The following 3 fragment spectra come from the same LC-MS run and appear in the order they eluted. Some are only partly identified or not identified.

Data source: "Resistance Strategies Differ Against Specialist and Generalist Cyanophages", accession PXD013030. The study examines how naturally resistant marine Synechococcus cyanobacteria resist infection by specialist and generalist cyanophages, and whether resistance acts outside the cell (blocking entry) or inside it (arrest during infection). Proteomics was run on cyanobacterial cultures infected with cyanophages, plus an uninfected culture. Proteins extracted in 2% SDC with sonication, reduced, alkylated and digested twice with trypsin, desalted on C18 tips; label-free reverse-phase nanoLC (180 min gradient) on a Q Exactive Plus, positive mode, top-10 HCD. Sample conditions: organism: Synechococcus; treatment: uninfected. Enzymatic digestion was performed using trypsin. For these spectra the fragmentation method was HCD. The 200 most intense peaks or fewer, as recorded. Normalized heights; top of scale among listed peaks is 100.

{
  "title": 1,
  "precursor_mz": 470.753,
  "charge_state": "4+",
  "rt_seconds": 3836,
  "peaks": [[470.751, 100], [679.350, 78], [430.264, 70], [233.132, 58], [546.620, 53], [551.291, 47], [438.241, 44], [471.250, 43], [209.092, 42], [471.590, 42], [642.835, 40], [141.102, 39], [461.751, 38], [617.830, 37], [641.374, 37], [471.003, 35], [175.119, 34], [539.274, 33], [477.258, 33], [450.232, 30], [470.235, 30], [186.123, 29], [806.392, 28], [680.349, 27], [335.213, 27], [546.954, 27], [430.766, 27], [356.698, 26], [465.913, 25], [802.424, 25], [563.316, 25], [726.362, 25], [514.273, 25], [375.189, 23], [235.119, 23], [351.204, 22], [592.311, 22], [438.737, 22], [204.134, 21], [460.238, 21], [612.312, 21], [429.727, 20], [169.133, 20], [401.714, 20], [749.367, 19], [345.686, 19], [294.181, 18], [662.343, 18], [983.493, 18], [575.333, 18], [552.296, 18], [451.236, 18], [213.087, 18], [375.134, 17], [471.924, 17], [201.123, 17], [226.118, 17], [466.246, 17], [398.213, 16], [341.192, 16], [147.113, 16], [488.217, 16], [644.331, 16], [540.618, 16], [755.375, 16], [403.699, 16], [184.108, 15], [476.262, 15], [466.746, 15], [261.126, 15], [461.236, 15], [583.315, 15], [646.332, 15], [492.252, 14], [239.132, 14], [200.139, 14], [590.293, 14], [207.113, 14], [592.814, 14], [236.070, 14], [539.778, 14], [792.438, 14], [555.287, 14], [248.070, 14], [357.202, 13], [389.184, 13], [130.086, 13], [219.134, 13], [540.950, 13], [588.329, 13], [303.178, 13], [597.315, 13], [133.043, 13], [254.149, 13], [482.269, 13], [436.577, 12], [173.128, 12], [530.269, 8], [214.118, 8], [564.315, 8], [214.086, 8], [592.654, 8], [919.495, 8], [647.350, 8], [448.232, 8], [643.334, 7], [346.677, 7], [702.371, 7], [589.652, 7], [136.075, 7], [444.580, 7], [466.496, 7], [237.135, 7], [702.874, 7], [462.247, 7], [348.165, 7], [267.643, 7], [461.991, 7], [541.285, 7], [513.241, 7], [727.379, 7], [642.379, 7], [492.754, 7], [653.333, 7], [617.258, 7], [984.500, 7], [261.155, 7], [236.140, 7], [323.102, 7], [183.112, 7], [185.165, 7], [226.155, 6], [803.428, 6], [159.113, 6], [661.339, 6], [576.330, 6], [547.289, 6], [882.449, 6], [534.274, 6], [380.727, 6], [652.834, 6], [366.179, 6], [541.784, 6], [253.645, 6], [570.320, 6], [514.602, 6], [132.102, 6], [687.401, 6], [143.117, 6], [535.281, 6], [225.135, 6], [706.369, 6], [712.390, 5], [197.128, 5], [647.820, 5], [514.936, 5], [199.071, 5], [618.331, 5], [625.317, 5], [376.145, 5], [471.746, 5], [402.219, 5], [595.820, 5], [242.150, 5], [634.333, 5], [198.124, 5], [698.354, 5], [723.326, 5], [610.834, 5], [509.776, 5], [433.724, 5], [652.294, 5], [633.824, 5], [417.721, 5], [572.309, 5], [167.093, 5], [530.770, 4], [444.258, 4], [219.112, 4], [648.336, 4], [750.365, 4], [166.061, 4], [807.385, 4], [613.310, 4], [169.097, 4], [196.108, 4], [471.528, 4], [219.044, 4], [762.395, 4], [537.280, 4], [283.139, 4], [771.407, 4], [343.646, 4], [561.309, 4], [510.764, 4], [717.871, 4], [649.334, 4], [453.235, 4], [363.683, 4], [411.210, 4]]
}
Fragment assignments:
y(1) 147.113
y(2) 204.134
y(3) 398.213
y(4) 513.241
y(5) 612.312
y(6) 749.367
y(6)++ 375.189
y(7) 806.392
y(7)++ 403.699
y(8)++ 460.238
y(9)++ 510.764
y(10)++ 539.274
y(11)++ 595.820
y(12)++ 652.834
y(13)++ 702.371
y(14)+++ 514.273
y(15)+++ 546.620
b(4) 477.258
b(4)++ 239.132
b(6)++ 345.686
y(1)-NH3 130.086
y(2)-H2O 186.123
y(6)-H2O++ 366.179
y(10)-H2O++ 530.269
y(12)-NH3++ 644.331
y(14)-NH3++ 762.395
b(2)-H2O 225.135
b(2)-NH3 226.118
p-NH3++++ 466.496
p++++ 470.751
int PHVN 448.232
int PHVNIG 618.331
p-NH3++++ isotope 466.746
p++++ isotope 471.003
p++++ 2nd isotope 471.250
y(10)-H2O++ isotope 530.770
y(10)++ isotope 539.778
y(15)+++ isotope 546.954
y(15)+++ 2nd isotope 547.289
y(5) isotope 613.310
y(12)++ isotope 653.333
y(13)++ isotope 702.874
y(6) isotope 750.365
Call: NKPHVNIGTIGHVDH(+57.02)GK
Certainty: toss-up
Alternatives: NKPHVNIGTIGHVD(+57.02)HGK, long shot; NKPHVNIGTIGH(+57.02)VDHGK, long shot

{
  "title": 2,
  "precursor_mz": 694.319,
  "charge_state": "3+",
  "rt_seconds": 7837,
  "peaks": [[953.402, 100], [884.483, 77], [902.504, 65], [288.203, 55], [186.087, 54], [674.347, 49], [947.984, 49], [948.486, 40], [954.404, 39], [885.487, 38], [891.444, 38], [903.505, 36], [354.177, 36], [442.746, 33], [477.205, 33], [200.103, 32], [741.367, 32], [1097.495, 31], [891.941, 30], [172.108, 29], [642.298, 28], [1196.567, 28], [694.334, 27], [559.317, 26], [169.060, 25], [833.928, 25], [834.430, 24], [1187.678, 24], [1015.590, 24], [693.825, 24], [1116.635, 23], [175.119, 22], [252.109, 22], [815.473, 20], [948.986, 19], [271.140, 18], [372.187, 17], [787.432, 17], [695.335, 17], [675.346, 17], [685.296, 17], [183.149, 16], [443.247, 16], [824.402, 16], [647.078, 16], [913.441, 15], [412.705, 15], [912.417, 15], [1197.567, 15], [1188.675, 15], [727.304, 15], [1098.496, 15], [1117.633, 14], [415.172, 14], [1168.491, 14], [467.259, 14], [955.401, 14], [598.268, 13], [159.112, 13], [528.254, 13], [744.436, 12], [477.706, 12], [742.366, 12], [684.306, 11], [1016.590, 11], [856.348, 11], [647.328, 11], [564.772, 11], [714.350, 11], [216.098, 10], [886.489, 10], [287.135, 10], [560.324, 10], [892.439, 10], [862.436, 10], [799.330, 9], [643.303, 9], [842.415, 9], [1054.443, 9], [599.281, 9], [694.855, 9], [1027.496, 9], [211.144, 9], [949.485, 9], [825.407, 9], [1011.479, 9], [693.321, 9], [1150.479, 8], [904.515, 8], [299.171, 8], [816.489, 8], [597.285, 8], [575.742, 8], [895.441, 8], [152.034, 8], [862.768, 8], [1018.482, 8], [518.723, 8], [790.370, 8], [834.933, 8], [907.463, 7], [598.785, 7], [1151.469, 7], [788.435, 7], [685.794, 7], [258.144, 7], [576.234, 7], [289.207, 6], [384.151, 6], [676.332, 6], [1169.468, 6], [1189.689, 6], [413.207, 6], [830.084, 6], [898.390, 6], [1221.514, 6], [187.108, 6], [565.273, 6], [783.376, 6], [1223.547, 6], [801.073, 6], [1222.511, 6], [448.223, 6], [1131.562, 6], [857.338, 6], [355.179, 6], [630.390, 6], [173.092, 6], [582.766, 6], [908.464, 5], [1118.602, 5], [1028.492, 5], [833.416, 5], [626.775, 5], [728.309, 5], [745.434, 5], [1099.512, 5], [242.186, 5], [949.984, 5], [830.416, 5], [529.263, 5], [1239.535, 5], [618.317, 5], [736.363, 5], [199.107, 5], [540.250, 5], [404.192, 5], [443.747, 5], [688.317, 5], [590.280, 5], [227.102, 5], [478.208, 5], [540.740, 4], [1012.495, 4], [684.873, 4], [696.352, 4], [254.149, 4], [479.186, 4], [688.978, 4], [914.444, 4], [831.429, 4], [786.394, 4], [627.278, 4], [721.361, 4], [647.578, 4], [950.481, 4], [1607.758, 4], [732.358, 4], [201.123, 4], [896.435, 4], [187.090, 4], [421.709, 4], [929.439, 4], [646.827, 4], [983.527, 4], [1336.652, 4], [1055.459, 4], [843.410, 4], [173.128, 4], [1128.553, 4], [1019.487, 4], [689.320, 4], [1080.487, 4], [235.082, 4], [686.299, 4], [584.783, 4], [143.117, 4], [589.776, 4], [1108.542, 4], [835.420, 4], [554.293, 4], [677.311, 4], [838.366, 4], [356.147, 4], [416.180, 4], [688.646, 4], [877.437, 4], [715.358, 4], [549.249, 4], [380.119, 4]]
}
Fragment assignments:
y(1) 175.119
y(4) 598.268
y(5) 727.304
y(6) 856.348
y(7) 953.402
y(7)++ 477.205
y(8) 1054.443
y(9) 1168.491
y(10) 1239.535
b(2) 252.109
b(3) 415.172
b(4) 528.254
b(5) 642.298
b(6) 741.367
b(7) 842.415
b(7)++ 421.709
b(8) 913.441
b(9) 1027.496
b(10) 1128.553
b(10)++ 564.772
y(2)-NH3 287.135
y(8)-H2O++ 518.723
y(9)-H2O 1150.479
y(9)-H2O++ 575.742
y(9)-NH3++ 576.234
y(10)-H2O 1221.514
b(7)-H2O 824.402
b(7)-H2O++ 412.705
b(8)-H2O 895.441
b(8)-H2O++ 448.223
p-H2O+++ 688.317
int PEE 356.147
b(7)-H2O++ isotope 413.207
y(7)++ isotope 477.706
y(7)++ 2nd isotope 478.208
b(10)++ isotope 565.273
b(5) isotope 643.303
p-H2O+++ isotope 688.646
p-H2O+++ 2nd isotope 688.978
y(5) isotope 728.309
b(6) isotope 742.366
b(7)-H2O isotope 825.407
b(8) isotope 914.444
y(7) isotope 954.404
y(7) 2nd isotope 955.401
b(9) isotope 1028.492
y(10)-H2O isotope 1222.511
Call: GH(+57.02)YLNVTANTPEEMYER
Certainty: toss-up
Alternatives: (+57.02)-GHYLNVTANTPEEMYER, long shot

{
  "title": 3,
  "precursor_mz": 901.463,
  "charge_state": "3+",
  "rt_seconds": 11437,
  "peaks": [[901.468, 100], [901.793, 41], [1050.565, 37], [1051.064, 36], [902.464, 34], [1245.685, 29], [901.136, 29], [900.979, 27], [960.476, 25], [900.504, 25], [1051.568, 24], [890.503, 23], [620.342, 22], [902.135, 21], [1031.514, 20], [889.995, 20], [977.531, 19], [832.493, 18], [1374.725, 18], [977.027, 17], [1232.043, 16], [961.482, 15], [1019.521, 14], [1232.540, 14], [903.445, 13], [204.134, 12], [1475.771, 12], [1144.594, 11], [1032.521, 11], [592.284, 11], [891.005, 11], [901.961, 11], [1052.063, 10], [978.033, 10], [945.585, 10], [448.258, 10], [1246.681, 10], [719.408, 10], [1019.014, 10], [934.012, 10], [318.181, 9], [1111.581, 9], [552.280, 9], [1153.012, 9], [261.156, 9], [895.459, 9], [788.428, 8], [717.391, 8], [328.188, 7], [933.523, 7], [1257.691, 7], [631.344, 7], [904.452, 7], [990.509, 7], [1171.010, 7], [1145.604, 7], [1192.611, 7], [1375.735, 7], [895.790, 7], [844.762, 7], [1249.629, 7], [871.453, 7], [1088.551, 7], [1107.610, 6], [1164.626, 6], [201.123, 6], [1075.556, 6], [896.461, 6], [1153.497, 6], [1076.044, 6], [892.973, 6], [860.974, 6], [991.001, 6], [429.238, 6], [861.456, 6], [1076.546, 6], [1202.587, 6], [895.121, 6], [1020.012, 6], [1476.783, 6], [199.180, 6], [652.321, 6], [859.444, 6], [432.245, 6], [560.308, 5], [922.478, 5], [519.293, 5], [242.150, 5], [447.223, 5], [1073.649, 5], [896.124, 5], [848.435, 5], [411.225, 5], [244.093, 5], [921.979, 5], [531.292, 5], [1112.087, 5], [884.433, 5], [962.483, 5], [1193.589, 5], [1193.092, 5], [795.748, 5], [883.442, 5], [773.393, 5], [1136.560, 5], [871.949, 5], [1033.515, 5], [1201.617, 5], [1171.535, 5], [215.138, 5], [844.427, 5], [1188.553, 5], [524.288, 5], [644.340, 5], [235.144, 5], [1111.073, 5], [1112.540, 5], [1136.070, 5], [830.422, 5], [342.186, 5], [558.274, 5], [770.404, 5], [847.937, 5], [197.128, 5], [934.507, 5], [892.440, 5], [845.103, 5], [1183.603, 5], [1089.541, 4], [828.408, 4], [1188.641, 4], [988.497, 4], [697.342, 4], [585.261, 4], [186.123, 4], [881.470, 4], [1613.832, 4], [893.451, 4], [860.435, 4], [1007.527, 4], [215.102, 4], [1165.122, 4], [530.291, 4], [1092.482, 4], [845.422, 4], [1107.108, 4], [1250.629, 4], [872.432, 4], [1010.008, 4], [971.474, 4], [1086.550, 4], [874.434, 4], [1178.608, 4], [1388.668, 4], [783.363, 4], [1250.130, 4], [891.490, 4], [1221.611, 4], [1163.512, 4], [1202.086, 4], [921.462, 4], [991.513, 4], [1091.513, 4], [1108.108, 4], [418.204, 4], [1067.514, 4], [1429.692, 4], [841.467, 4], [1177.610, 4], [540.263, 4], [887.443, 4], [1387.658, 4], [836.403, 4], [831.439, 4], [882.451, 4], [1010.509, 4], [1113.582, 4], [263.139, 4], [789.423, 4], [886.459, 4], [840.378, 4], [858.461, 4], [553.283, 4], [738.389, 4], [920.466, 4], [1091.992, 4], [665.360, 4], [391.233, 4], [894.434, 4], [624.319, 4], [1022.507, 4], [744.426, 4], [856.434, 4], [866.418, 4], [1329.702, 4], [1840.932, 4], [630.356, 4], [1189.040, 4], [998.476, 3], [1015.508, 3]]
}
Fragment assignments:
y(2) 204.134
y(4) 432.245
y(7) 788.428
y(8) 903.445
y(9) 1089.541
y(18)++ 1019.521
y(19)++ 1076.044
y(20)++ 1111.581
y(21)++ 1193.092
y(22)+++ 844.762
y(23)+++ 882.451
b(3) 318.181
b(5) 552.280
b(6) 665.360
b(8) 859.444
b(9) 960.476
b(13) 1387.658
b(15) 1613.832
b(20)++ 1136.070
b(21)++ 1192.611
y(2)-H2O 186.123
y(7)-H2O 770.404
b(21)-H2O++ 1183.603
a(5) 524.288
b(5) isotope 553.283
y(22)+++ isotope 845.103
y(8) isotope 904.452
b(9) isotope 961.482
b(9) 2nd isotope 962.483
y(19)++ isotope 1076.546
y(20)++ isotope 1112.087
y(21)++ isotope 1193.589
b(13) isotope 1388.668
Call: GLFYAIGHTPNTDLLK(+58.01)DQIDLDGK
Certainty: likely
Alternatives: none in contention